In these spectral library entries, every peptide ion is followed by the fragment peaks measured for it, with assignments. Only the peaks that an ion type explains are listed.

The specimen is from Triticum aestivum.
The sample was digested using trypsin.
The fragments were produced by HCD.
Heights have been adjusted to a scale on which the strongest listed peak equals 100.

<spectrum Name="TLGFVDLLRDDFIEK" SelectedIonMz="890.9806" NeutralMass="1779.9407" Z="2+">
<peak_list>
<ion Mz="120.081" intensity="97" assignment="immonium F"/>
<ion Mz="129.103" intensity="62" assignment="y1-H2O"/>
<ion Mz="130.087" intensity="27" assignment="y1-NH3"/>
<ion Mz="143.119" intensity="14" assignment="internal LG-CO"/>
<ion Mz="147.113" intensity="50" assignment="y1"/>
<ion Mz="171.114" intensity="12" assignment="internal LG"/>
<ion Mz="177.102" intensity="16" assignment="internal GF-CO"/>
<ion Mz="187.145" intensity="100" assignment="a2"/>
<ion Mz="197.129" intensity="17" assignment="b2-H2O"/>
<ion Mz="201.124" intensity="14" assignment="internal DL-CO"/>
<ion Mz="205.098" intensity="17" assignment="internal GF"/>
<ion Mz="215.140" intensity="40" assignment="b2"/>
<ion Mz="229.120" intensity="13" assignment="internal DL"/>
<ion Mz="254.152" intensity="12" assignment="b3-H2O"/>
<ion Mz="258.146" intensity="40" assignment="y2-H2O"/>
<ion Mz="272.161" intensity="38" assignment="b3"/>
<ion Mz="276.157" intensity="28" assignment="y2"/>
<ion Mz="389.239" intensity="10" assignment="y3"/>
<ion Mz="536.311" intensity="12" assignment="y4"/>
<ion Mz="922.447" intensity="12" assignment="y7"/>
<ion Mz="1035.542" intensity="14" assignment="y8"/>
<ion Mz="1130.621" intensity="13" assignment="b10"/>
<ion Mz="1148.622" intensity="22" assignment="y9"/>
<ion Mz="1245.661" intensity="38" assignment="b11"/>
<ion Mz="1246.647" intensity="21" assignment="y10-NH3"/>
<ion Mz="1263.663" intensity="29" assignment="y10"/>
<ion Mz="1362.726" intensity="22" assignment="y11"/>
<ion Mz="1392.719" intensity="33" assignment="b12"/>
<ion Mz="1477.811" intensity="17" assignment="a13"/>
<ion Mz="1505.790" intensity="20" assignment="b13"/>
<ion Mz="1566.810" intensity="29" assignment="y13"/>
<ion Mz="1634.841" intensity="12" assignment="b14"/>
</peak_list>
</spectrum>
Reliability: 0.99